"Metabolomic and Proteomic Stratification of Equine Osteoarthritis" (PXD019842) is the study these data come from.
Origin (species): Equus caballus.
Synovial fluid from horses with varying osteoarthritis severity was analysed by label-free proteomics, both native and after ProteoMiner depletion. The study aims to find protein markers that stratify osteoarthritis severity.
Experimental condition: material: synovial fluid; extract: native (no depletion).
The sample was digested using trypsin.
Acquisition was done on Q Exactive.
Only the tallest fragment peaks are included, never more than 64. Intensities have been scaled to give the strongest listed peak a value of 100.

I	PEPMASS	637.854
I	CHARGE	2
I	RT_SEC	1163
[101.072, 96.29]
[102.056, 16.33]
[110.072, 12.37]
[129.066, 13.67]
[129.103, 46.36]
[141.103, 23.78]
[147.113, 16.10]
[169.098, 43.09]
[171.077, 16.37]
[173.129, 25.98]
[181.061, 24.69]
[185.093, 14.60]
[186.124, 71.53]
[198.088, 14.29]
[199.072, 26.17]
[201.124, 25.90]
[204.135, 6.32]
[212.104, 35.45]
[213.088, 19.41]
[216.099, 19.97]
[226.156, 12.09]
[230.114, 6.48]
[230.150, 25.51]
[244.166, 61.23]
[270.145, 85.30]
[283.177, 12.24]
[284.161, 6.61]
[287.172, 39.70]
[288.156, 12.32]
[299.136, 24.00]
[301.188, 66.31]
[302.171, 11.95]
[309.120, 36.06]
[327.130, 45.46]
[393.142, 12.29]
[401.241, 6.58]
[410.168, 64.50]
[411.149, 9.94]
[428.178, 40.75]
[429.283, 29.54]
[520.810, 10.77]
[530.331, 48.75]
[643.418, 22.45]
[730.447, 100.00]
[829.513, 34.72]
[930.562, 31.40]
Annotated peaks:
- 147.113: y1
- 244.166: y2
- 429.283: y3
- 530.331: y4
- 643.418: y5
- 730.447: y6
- 829.513: y7
- 930.562: y8
- 129.103: y1-H2O
- 226.156: y2-H2O
- 520.810: y9-H2O++
- 199.072: b2-H2O
- 327.130: b3-H2O
- 428.178: b4-H2O
- 102.056: a1
- 270.145: internal-TVS-H2O
- 284.161: internal-SIT-H2O
- 288.156: internal-TVS
- 302.171: internal-SIT
- 401.241: internal-TVSI
- 101.072: imm Q
Peptide matches: {"ESQTVSITK(+57.02)PK": "uncertain, 60%", "ESQTVSITKPK(+57.02)": "outside chance, 10%"}
The fragments leave the site open.